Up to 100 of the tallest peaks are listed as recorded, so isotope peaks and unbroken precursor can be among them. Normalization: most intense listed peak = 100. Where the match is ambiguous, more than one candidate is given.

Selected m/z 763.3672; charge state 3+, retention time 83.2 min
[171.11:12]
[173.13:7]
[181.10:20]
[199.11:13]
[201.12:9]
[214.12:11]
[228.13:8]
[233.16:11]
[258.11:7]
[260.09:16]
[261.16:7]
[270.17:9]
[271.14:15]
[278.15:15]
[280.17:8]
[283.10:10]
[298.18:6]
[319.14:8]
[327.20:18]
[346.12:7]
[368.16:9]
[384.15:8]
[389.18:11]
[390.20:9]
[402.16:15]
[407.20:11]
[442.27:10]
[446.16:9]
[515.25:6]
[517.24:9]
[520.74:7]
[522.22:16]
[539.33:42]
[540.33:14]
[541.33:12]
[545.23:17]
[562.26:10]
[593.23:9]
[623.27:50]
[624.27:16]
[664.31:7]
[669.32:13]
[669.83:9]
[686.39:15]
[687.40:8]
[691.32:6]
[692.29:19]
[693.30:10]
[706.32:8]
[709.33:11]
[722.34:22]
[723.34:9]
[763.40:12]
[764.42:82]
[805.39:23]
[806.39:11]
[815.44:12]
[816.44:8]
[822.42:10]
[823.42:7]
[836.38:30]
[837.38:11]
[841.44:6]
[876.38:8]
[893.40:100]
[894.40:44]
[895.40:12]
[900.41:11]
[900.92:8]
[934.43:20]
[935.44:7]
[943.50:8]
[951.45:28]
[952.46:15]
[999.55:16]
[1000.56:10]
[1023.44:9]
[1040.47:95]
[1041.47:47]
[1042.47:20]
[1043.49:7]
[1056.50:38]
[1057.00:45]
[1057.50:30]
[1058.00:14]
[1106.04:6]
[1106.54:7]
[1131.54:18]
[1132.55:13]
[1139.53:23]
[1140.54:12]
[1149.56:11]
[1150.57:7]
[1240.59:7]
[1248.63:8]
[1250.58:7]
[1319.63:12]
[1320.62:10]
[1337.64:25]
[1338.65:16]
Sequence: VGNAGYFIEPTVFGNVTDEMK (99%)
PTMs: none | Chemical formula: C103H154N24O33S | Theoretical neutral mass: 2287.0831 Da | Order not fixed by the main ion series: V1-N3, A4-Y6, M20-K21
Explained peaks:
int(PT-CO)	171.11
int(TV-CO)	173.13
int(PT-H2O)	181.10
int(PT)	199.11
int(TV)	201.12
int(NV)	214.12
int(FI-CO)	233.16
int(FI)	261.16
b3	271.14
y2	278.15
int(PTV-H2O)	280.17
int(PTV)	298.18
int(FGN)	319.14
int(TDE)	346.12
int(GYF)	368.16
y3-H2O	389.18
int(FIE)	390.20
y3	407.20
y9^2	520.74
y4	522.22
b6-NH3	545.23
b6	562.26
y5	623.27
y5+i	624.27
y12^2	669.32
y12^2+i	669.83
b7-H2O	691.32
b7-NH3	692.29
b7-NH3+i	693.30
b7	709.33
y6	722.34
b8-NH3	805.39
b8-NH3+i	806.39
b8	822.42
b8+i	823.42
y7	836.38
y7+i	837.38
y8-NH3	876.38
y8	893.40
y8+i	894.40
y8+2i	895.40
b9-NH3	934.43
b9-NH3+i	935.44
b9	951.45
b9+i	952.46
y9-NH3	1023.44
y9	1040.47
y9+i	1041.47
y9+2i	1042.47
b11-H2O	1131.54
b11-H2O+i	1132.55
y10	1139.53
y10+i	1140.54
b11	1149.56
b11+i	1150.57
y11	1240.59
b12	1248.63
y12-H2O	1319.63
y12-H2O+i	1320.62
y12	1337.64
y12+i	1338.65

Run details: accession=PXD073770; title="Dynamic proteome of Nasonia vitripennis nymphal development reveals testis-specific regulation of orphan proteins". The sample material stems from Nasonia vitripennis. Peptides were produced with trypsin as the protease. The mass spectrometer used for acquisition was Q Exactive HF.